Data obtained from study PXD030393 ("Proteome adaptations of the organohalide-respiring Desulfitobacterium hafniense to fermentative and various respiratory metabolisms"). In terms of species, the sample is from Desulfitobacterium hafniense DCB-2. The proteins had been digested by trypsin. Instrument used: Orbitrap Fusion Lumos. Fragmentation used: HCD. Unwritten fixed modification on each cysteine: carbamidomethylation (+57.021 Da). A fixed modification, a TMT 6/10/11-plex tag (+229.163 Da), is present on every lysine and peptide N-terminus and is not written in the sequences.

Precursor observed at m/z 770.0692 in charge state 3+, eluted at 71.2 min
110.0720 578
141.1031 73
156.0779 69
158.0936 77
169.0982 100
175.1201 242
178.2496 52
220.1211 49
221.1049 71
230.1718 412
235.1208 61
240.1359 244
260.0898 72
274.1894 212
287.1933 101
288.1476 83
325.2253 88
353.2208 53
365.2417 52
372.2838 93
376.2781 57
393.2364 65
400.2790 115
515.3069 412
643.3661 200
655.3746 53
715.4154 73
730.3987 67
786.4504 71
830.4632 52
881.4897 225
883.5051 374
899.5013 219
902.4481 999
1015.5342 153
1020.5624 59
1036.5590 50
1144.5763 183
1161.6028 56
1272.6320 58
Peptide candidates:
- GIDQSGDIEQHPSALQEVR, 99%
Mods: only the fixed ones | Calculated mass: 2307.1658 Da | Bond coverage: 13 of 18 | Neutral mass: 2307.186 Da
What each peak is:
110.0720 578 imm H
141.1031 73 ?
156.0779 69 ?
158.0936 77 y1-NH3
169.0982 100 ?
175.1201 242 y1
178.2496 52 ?
220.1211 49 ?
221.1049 71 ?
230.1718 412 tag ion
235.1208 61 internal HP
240.1359 244 ?
260.0898 72 internal SGD
274.1894 212 y2
287.1933 101 b1
288.1476 83 ?
325.2253 88 ?
353.2208 53 ?
365.2417 52 ?
372.2838 93 a2
376.2781 57 ?
393.2364 65 ?
400.2790 115 b2
515.3069 412 b3
643.3661 200 b4
655.3746 53 ?
715.4154 73 y6
730.3987 67 b5
786.4504 71 ?
830.4632 52 ?
881.4897 225 y8-H2O
883.5051 374 ?
899.5013 219 y8
902.4481 999 b7
1015.5342 153 b8
1020.5624 59 ?
1036.5590 50 y9
1144.5763 183 b9
1161.6028 56 ?
1272.6320 58 b10